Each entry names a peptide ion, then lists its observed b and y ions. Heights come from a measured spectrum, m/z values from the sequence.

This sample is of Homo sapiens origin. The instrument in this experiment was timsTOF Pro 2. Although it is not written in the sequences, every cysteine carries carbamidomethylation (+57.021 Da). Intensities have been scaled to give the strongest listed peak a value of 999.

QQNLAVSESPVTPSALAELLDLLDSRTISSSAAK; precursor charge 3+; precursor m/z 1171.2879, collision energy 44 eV
(484.251, 758) "b4"
(654.357, 643) "b6"
(1348.743, 999) "y13"
(1429.753, 689) "y28++"
(1479.287, 448) "y29++"

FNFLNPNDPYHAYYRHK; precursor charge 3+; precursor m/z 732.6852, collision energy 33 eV
(262.119, 443) "b2"
(284.172, 213) "y2"
(383.703, 205) "y5++"
(409.187, 334) "b3"
(487.751, 290) "y7++"
(522.271, 201) "b4"
(617.809, 203) "y9++"
(636.314, 501) "b5"
(732.344, 201) "y11++"
(733.367, 205) "b6"
(766.399, 56) "y5"
(780.871, 698) "y12++"
(797.360, 226) "b13++"
(837.437, 146) "y6"
(837.892, 999) "y13++"
(894.434, 387) "y14++"
(962.437, 150) "b8"
(967.968, 242) "y15++"
(974.495, 230) "y7"
(1234.612, 119) "y9"

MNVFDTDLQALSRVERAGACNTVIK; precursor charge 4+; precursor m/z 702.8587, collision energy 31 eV
(246.091, 557) "b2"
(345.159, 999) "b3"
(467.245, 359) "y9++"
(492.228, 532) "b4"
(607.254, 467) "b5"
(823.329, 54) "b7"
(860.422, 867) "b15++"
(1232.634, 712) "y22++"

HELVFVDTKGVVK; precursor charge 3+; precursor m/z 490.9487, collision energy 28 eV
(373.724, 323) "y7++"
(380.193, 999) "b3"
(402.271, 219) "y4"
(471.240, 507) "b8++"
(479.261, 393) "b4"
(496.792, 422) "y9++"
(530.366, 418) "y5"
(626.330, 870) "b5"
(725.398, 408) "b6"
(746.441, 447) "y7"
(840.425, 472) "b7"
(845.509, 403) "y8"

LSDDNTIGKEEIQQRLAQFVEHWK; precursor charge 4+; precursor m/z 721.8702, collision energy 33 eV
(333.192, 379) "y2"
(470.251, 419) "y3"
(537.259, 39) "b10++"
(599.294, 336) "y4"
(646.268, 213) "b6"
(698.362, 683) "y5"
(721.389, 999) "y11++"
(759.352, 284) "b7"
(785.418, 474) "y12++"
(841.960, 466) "y13++"
(864.432, 71) "b15++"
(906.481, 407) "y14++"
(971.003, 442) "y15++"
(973.489, 249) "y7"
(1020.521, 197) "b18++"
(1063.561, 399) "y17++"

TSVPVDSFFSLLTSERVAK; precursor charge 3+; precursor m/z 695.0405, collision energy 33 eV
(484.277, 485) "b5"
(599.304, 495) "b6"
(689.394, 325) "y6"
(742.909, 999) "y13++"
(790.442, 549) "y7"
(800.422, 485) "y14++"
(849.957, 704) "y15++"
(898.483, 699) "y16++"
(903.526, 575) "y8"
(991.533, 639) "y18++"
(1016.610, 185) "y9"
(1103.642, 390) "y10"
(1180.589, 170) "b11"
(1250.710, 410) "y11"
(1397.779, 45) "y12"

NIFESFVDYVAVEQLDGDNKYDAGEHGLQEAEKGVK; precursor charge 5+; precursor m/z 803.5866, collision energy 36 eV
(375.203, 860) "b3"
(504.245, 460) "b4"
(529.796, 791) "y10++"
(591.277, 895) "b5"
(598.325, 981) "y11++"
(726.876, 878) "y14++"
(738.346, 617) "b6"
(760.420, 348) "y7"
(784.389, 869) "y15++"
(837.414, 374) "b7"
(888.479, 643) "y8"
(952.441, 617) "b8"
(1044.503, 947) "y19++"
(1115.504, 721) "b9"
(1130.527, 956) "y21++"
(1142.542, 999) "b20++"
(1187.069, 903) "y22++"
(1214.573, 938) "b10"
(1285.610, 547) "b11"
(1452.744, 695) "y14"

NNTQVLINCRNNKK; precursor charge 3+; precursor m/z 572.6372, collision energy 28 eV
(229.093, 192) "b2"
(330.141, 124) "b3"
(467.238, 212) "y7++"
(523.780, 475) "y8++"
(557.268, 197) "b5"
(580.322, 377) "y9++"
(629.856, 404) "y10++"
(670.352, 117) "b6"
(693.885, 535) "y11++"
(744.409, 999) "y12++"
(785.399, 212) "b13++"
(801.431, 475) "y13++"
(819.425, 133) "y6"
(933.468, 117) "y7"
(1046.552, 194) "y8"
(1159.636, 135) "y9"
(1213.611, 57) "b10"

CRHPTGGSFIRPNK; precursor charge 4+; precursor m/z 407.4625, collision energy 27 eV
(317.139, 532) "b2"
(326.653, 459) "b5++"
(355.164, 508) "b6++"
(387.735, 370) "y6++"
(454.198, 999) "b3"
(514.310, 201) "y4"
(627.394, 367) "y5"
(652.298, 306) "b5"
(766.341, 346) "b7"
(774.462, 157) "y6"
(918.516, 362) "y8"
(975.537, 197) "y9"
(1076.585, 346) "y10"

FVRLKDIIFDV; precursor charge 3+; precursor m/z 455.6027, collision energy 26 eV
(247.144, 105) "b2"
(380.182, 265) "y3"
(380.229, 538) "b6++"
(403.245, 498) "b3"
(436.771, 999) "b7++"
(493.313, 556) "b8++"
(624.361, 352) "b10++"
(644.424, 193) "b5"
(759.451, 178) "b6"
(872.535, 341) "b7"
(985.619, 312) "b8"

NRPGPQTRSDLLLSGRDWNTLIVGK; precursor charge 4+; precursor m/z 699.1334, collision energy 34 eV
(204.134, 863) "y2"
(303.203, 754) "y3"
(376.196, 999) "b7++"
(416.287, 775) "y4"
(454.246, 931) "b8++"
(555.276, 652) "b10++"
(611.818, 809) "b11++"
(630.419, 313) "y6"
(650.337, 571) "b6"
(668.360, 421) "b12++"
(724.902, 958) "b13++"
(729.907, 578) "y13++"
(796.929, 632) "b15++"
(842.991, 476) "y15++"
(900.504, 557) "y16++"
(932.493, 632) "b17++"
(1189.620, 863) "b21++"

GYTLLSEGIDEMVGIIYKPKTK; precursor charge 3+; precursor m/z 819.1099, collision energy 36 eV
(248.160, 213) "y2"
(322.140, 645) "b3"
(435.224, 348) "b4"
(439.279, 446) "y7++"
(473.308, 300) "y4"
(495.821, 161) "y8++"
(524.332, 236) "y9++"
(548.308, 207) "b5"
(573.866, 265) "y10++"
(601.403, 207) "y5"
(635.340, 170) "b6"
(639.386, 276) "y11++"
(703.907, 314) "y12++"
(761.421, 377) "y13++"
(764.383, 204) "b7"
(764.466, 265) "y6"
(817.963, 291) "y14++"
(821.404, 118) "b8"
(846.474, 472) "y15++"
(877.551, 187) "y7"
(910.995, 357) "y16++"
(934.488, 230) "b9"
(954.511, 999) "y17++"
(1011.053, 936) "y18++"
(1047.656, 389) "y9"
(1067.595, 371) "y19++"
(1118.119, 351) "y20++"
(1146.724, 193) "y10"
(1199.651, 250) "y21++"
(1277.765, 193) "y11"
(1406.808, 150) "y12"
(1465.688, 29) "b14"